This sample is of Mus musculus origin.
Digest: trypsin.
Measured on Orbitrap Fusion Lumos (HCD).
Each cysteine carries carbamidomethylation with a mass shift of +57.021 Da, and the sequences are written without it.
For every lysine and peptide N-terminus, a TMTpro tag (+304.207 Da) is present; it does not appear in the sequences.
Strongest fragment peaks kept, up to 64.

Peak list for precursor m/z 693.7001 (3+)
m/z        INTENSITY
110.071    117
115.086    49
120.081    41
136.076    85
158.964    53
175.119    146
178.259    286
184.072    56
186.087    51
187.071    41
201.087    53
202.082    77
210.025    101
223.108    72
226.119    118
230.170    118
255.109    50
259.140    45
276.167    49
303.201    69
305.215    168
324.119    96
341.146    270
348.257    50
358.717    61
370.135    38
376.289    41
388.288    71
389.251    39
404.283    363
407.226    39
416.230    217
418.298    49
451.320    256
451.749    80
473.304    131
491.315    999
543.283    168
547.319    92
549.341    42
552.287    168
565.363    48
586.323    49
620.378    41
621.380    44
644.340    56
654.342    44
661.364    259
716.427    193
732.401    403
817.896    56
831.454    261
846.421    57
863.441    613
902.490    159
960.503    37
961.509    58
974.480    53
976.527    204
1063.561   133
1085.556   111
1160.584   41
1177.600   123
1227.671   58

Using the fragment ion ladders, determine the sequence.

The 3+ precursor ion, m/z 693.7001, has neutral mass 2078.078 Da.

y series from the C-terminal end, starting value H2O + H+ (19.018):
y1 175.119: +156.101 = R
y2 276.167: +101.048 = T
y3 389.251: +113.084 = L/I
y5 547.319: +158.068 = a gap that could be A + S, or G + T
y6 661.364: +114.045 = N
y7 732.401: +71.037 = A
y8 863.441: +131.040 = M
y9 976.527: +113.086 = L/I
y10 1063.561: +87.034 = S
y11 1177.600: +114.039 = N
MH+ minus the last y ion: 901.49 = unidentified residues

We read the b series from the N-terminus, starting from a proton (1.007):
b1 404.283: +403.276 = V with the terminal +304.21
b2 491.315: +87.032 = S
b4 716.427: +225.112 = a gap that could be P + Q
b5 831.454: +115.027 = D
b6 902.490: +71.036 = A

These singly charged ions give only part of the sequence: VS[225.112]DANSLMAN[158.068]LTR. Mass does not tell L from I, so L stands for either.

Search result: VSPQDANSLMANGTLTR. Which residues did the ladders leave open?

- PQ: calculated 225.111, observed 225.112
- GT: calculated 158.069, observed 158.068
Calculated mass 2078.075 Da; observed 2078.078 Da.

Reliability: 99%
Ion assignments:
491.32  b2
863.44  y8
732.40  y7
404.28  b1
341.15  int PQD
831.45  b5
661.36  y6
976.53  y9
716.43  b4
305.22  whole tag
902.49  b6
175.12  y1
1063.56  y10
473.30  b2-H2O
1177.60  y11
226.12  int PQ
1085.56  b8-H2O
547.32  y5
202.08  int NS
846.42  y8-NH3
184.07  int NS-H2O
644.34  y6-NH3
186.09  int AN
276.17  y2
259.14  y2-NH3
1160.58  y11-NH3
187.07  int DA
376.29  a1
389.25  y3